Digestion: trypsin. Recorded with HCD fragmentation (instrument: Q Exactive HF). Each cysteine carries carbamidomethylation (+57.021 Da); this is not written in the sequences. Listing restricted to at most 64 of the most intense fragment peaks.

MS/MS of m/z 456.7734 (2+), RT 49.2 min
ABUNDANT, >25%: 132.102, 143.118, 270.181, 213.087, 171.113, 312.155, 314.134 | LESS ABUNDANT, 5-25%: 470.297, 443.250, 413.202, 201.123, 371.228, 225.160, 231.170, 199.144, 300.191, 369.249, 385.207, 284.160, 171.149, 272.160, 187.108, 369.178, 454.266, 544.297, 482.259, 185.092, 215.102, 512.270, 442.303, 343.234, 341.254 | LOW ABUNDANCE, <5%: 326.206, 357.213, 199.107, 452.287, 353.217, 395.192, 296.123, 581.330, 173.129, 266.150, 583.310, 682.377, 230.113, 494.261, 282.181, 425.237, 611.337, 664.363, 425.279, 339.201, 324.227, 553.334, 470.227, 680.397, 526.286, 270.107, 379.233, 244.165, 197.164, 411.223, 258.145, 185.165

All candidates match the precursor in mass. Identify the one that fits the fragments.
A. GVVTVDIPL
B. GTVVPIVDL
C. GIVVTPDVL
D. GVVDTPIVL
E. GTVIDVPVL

Answer: C (GIVVTPDVL). Matched ions (b and y): 2 for A, 4 for B, 9 for C, 3 for D and 5 for E.

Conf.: 99%
Identified fragments: 132.10: y1, 143.12: a2, 171.11: b2, 171.15: internal-VV-CO, 173.13: internal-VT-CO, 185.09: internal-PD-CO, 187.11: internal-DV-CO, 199.11: internal-TP, 199.14: internal-VV, 201.12: internal-VT, 213.09: internal-PD, 215.10: internal-DV, 231.17: y2, 270.18: b3, 282.18: internal-VVT-H2O, 296.12: internal-TPD-H2O, 300.19: internal-VVT, 312.16: internal-PDV, 314.13: internal-TPD, 341.25: a4, 369.25: b4, 413.20: internal-VTPD, 425.24: y4-H2O, 442.30: a5, 443.25: y4, 452.29: b5-H2O, 470.30: b5, 526.29: y5-H2O, 544.30: y5, 664.36: b7-H2O, 682.38: b7